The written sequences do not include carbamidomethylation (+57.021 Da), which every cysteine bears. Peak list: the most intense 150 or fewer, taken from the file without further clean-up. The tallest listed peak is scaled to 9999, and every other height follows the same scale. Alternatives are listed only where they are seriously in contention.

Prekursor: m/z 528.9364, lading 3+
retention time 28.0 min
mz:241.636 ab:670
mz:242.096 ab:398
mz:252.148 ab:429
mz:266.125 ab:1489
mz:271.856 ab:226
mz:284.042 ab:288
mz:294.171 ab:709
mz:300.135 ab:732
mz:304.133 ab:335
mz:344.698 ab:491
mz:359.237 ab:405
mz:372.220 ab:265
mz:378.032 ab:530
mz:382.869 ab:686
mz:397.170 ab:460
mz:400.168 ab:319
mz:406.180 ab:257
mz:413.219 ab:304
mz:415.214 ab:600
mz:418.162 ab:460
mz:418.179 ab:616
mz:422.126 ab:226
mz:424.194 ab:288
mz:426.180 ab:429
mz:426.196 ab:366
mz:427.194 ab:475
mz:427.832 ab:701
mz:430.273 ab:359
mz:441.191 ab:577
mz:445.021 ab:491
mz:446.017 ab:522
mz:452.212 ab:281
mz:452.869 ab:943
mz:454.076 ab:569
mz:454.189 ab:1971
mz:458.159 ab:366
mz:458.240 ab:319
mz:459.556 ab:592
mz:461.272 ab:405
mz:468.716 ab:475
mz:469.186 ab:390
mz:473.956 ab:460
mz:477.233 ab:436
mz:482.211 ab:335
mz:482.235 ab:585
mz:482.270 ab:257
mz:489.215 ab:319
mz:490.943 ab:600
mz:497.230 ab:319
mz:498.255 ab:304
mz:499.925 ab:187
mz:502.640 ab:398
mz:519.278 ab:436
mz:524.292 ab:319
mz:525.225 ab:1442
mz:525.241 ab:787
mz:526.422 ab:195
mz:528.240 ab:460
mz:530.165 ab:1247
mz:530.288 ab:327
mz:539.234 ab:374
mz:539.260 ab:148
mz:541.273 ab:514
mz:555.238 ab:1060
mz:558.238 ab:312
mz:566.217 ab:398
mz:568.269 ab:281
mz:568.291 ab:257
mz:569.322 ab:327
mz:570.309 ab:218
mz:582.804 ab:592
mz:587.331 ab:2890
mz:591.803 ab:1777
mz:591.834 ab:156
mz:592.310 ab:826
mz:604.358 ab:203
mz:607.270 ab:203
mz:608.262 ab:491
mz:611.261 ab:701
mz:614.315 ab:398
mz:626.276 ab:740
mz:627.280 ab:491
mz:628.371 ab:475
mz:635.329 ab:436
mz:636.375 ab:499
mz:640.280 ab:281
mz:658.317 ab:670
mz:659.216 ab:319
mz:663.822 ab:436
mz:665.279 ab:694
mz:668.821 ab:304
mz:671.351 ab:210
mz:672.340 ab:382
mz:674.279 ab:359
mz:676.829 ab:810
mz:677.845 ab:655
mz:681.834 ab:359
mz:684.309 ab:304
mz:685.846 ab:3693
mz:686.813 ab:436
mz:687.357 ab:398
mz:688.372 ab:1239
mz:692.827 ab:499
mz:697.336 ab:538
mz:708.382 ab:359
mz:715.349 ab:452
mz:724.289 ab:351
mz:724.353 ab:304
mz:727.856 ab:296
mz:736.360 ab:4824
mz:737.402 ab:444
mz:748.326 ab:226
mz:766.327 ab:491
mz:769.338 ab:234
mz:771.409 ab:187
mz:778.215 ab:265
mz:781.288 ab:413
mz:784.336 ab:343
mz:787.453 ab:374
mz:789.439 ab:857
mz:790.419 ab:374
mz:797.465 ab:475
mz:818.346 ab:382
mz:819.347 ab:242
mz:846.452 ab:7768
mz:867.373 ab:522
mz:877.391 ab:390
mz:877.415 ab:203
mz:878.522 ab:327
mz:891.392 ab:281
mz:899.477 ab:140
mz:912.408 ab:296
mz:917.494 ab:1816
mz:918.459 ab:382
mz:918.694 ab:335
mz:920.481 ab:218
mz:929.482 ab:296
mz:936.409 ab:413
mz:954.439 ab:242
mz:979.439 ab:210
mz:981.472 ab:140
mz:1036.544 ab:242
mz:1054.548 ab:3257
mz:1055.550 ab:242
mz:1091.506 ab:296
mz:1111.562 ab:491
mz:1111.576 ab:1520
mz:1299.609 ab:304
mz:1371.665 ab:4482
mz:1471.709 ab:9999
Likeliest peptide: ITGMAGHAGTTPMALR [0.99]
Modified residues: none
Elemental formula: C66H113N21O20S2
Calculated monoisotopic mass: 1583.7912 Da
Error: -2.4 ppm
Explained intensity: 44%
Backbone bonds with an ion: 11 of 15
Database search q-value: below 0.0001
Source protein: N-carbamoyl-L-amino acid hydrolase (CCNA_02686, A0A0H3CAG9)
Precursor neutral mass: 1583.787 Da
Order taken from the database: G3-M4, P12-M13, A14-R16
Fragment assignments: [(359.24, "y3"), (587.33, "y5"), (294.17, "y5^2"), (688.37, "y6"), (344.70, "y6^2"), (789.44, "y7"), (846.45, "y8"), (917.49, "y9"), (1054.55, "y10"), (1111.56, "y11"), (591.80, "y12^2"), (685.85, "y14^2"), (1471.71, "y15"), (736.36, "y15^2"), (570.31, "y5-17"), (671.35, "y6-17"), (771.41, "y7-18"), (415.21, "y8-17^2"), (899.48, "y9-18"), (1036.54, "y10-18"), (582.80, "y12-18^2"), (676.83, "y14-18^2"), (727.86, "y15-17^2"), (539.26, "b12-18^2"), (266.13, "internal AGH"), (413.22, "internal PMAL"), (592.31, "y12^2 iso1"), (1055.55, "y10 iso1")]

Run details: Species of origin: Caulobacter vibrioides NA1000. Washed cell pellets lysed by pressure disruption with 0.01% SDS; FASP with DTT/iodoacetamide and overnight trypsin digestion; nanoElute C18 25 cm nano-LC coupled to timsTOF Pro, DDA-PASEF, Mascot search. The sample: strain: NA1000; material: whole cells. The enzyme used for digestion was trypsin. Instrument for these spectra: timsTOF Pro.